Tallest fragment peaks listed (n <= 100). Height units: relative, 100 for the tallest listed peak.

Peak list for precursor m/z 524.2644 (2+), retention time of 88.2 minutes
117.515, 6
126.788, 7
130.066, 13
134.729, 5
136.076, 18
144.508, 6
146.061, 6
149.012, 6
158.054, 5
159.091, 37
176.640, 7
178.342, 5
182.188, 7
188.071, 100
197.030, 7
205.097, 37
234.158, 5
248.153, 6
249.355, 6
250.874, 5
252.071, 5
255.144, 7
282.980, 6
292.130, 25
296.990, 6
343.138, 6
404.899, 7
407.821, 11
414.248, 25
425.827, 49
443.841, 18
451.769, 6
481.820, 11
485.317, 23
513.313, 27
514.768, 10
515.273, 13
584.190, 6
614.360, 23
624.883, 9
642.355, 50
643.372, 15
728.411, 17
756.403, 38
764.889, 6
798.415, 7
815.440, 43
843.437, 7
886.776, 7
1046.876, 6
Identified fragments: 159.091 imm(W) | 205.097 y1 | 248.153 b5-H2O 2+ | 292.130 y2 | 414.248 b4 | 485.317 a5 | 513.313 b5 | 614.360 a6 | 642.355 b6 | 728.411 a7 | 756.403 b7 | 815.440 a8 | 843.437 b8
Suggested sequence: RGISVENSW [0.99]
Modifications: none
Chemical formula: C45H70N14O15
Calculated monoisotopic mass: 1046.5145 Da
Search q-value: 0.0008
Neutral mass: 1046.514 Da

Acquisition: Source species: Homo sapiens. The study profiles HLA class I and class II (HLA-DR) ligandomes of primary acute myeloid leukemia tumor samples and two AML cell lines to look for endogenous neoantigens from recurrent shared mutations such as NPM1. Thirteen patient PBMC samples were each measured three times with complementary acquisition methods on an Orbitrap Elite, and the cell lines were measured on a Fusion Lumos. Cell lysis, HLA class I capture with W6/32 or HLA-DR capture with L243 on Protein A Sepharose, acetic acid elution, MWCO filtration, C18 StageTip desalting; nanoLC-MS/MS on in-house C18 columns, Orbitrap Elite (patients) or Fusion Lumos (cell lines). Experimental condition: material: peripheral blood mononuclear cells; clinical group: acute myeloid leukemia; extract: HLA-bound peptides (immunoprecipitation). The samples were not digested with a protease. The fragmentation method was HCD.